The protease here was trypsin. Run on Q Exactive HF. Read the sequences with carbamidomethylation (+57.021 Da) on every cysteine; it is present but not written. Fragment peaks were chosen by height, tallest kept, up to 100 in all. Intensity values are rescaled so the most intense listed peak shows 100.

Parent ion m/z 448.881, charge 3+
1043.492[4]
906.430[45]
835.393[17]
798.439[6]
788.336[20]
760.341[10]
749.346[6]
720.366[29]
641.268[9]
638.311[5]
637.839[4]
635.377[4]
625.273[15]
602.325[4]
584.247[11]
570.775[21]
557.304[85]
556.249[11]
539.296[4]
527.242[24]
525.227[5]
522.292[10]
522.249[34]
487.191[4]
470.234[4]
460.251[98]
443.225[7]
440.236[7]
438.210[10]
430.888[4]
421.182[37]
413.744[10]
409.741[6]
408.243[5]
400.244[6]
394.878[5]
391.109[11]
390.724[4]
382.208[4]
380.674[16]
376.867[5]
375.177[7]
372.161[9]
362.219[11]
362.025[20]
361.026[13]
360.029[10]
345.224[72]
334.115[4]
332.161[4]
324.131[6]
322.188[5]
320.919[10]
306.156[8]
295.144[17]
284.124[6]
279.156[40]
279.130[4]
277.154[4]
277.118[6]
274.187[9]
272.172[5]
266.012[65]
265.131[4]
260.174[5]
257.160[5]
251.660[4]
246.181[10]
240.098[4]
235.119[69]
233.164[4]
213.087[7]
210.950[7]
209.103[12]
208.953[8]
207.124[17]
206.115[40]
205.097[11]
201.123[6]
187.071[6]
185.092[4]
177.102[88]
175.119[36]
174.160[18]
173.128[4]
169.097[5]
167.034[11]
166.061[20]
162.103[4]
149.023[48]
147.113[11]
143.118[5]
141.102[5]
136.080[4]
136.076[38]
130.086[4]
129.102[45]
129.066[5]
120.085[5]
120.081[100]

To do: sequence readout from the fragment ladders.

Taking the precursor at m/z 448.881 with its charge of 3+, we get a neutral mass of 1343.621 Da.

The y series goes from the C-terminus, and its starting value is water plus a proton (19.018):
y1 175.119: +156.101 = R
y2 274.187: +99.068 = V
y3 345.224: +71.037 = A
y4 460.251: +115.027 = D
y5 557.304: +97.053 = P
y6 720.366: +163.062 = Y
y7 835.393: +115.027 = D
y8 906.430: +71.037 = A
y9 1043.492: +137.062 = H
From the last y ion up to MH+: 301.14 = unidentified residues

b fragments, read from the N-terminus, starting with one proton (1.007):
b2 205.097: +204.090 = tentatively F + G, order unknown
b(n) 625.273: +420.176 = unidentified residues
b(n) 788.336: +163.063 = Y

Joining the ladders at b 205.097 and y 1043.492: 97.05 = P

Reading, N- to C-terminus: {204.090}PHADYPDAVR (unresolved stretches are given as masses).

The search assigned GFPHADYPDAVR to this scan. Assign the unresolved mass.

Gap 204.090 -> GF (204.090)
Peptide mass: 1343.626 Da (calculated).

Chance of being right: 99%
Ion assignments:
| m/z | ion |
|---|---|
| 175.12 | y1 |
| 274.19 | y2 |
| 345.22 | y3 |
| 460.25 | y4 |
| 557.30 | y5 |
| 279.16 | y5 2+ |
| 720.37 | y6 |
| 835.39 | y7 |
| 906.43 | y8 |
| 1043.49 | y9 |
| 522.25 | y9 2+ |
| 570.78 | y10 2+ |
| 205.10 | b2 |
| 625.27 | b6 |
| 788.34 | b7 |
| 257.16 | y2-NH3 |
| 443.23 | y4-NH3 |
| 539.30 | y5-H2O |
| 177.10 | a2 |
| 760.34 | a7 |
| 185.09 | internal PD-CO |
| 187.07 | internal AD |
| 207.12 | internal PH-CO |
| 209.10 | internal HA |
| 213.09 | internal PD |
| 235.12 | internal PH |
| 284.12 | internal PDA |
| 306.16 | internal PHA |
| 324.13 | internal HAD |
| 421.18 | internal PHAD |
| 487.19 | internal HADY |
| 584.25 | internal PHADY |
| 120.08 | Imm-F |
| 136.08 | Imm-Y |